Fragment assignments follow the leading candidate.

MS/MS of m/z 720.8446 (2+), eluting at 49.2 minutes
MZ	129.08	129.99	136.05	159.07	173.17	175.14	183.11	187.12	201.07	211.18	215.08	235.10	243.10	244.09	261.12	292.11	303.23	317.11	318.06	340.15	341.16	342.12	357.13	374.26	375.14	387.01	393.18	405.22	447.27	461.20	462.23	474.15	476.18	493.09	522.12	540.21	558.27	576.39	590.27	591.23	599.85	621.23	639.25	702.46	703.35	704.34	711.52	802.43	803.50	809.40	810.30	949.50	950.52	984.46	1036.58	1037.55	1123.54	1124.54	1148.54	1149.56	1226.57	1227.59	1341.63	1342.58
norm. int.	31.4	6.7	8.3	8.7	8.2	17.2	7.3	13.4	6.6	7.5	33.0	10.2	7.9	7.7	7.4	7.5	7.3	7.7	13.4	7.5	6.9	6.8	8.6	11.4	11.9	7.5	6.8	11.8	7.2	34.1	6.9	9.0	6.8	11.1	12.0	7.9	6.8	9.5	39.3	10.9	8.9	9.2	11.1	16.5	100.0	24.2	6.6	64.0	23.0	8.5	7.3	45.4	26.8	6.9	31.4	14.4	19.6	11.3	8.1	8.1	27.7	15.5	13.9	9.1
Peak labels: 175.14 [y1] | 303.23 [y2] | 374.26 [y3] | 461.20 [y4] | 590.27 [y5] | 703.35 [y6] | 802.43 [y7] | 949.50 [y8] | 1036.58 [y9] | 1123.54 [y10] | 1226.57 [y11] | 1341.63 [y12] | 215.08 [b2] | 318.06 [b3] | 405.22 [b4] | 639.25 [b6] | 357.13 [y3-NH3] | 387.01 [b4-H2O] | 474.15 [b5-H2O] | 621.23 [b6-H2O] | 187.12 [a2] | 462.23 [y4 13C] | 591.23 [y5 13C] | 704.34 [y6 13C] | 803.50 [y7 13C] | 950.52 [y8 13C] | 1037.55 [y9 13C] | 1124.54 [y10 13C] | 1227.59 [y11 13C] | 1342.58 [y12 13C]
Likeliest peptide: VDCSSFVIESAQR [almost certain, 99%]
Modifications: none
Calculated monoisotopic mass: 1439.6715 Da
Error: +2.2 ppm
Explained intensity: 69%
Bond coverage: 12 of 12
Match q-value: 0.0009
Protein match: Myosin-binding protein C, fast-type (MYBPC2, Q14324)
Taxon: Homo sapiens
Observed mass: 1439.675 Da
Order taken from the database: none

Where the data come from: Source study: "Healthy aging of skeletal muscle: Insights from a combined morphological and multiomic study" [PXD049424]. The analysed material came from Homo sapiens. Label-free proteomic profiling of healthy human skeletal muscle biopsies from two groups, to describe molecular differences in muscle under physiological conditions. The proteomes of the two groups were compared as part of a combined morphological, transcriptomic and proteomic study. Conditions of this sample: material: skeletal muscle biopsy; clinical group: healthy (no neuromuscular disorder); extract: whole tissue protein lysate, tryptic digest. Proteins were cut into peptides with trypsin. Tandem mass spectra were obtained on Orbitrap Fusion Lumos by means of HCD fragmentation. Fragment masses are of low resolution, good to about 0.5 m/z.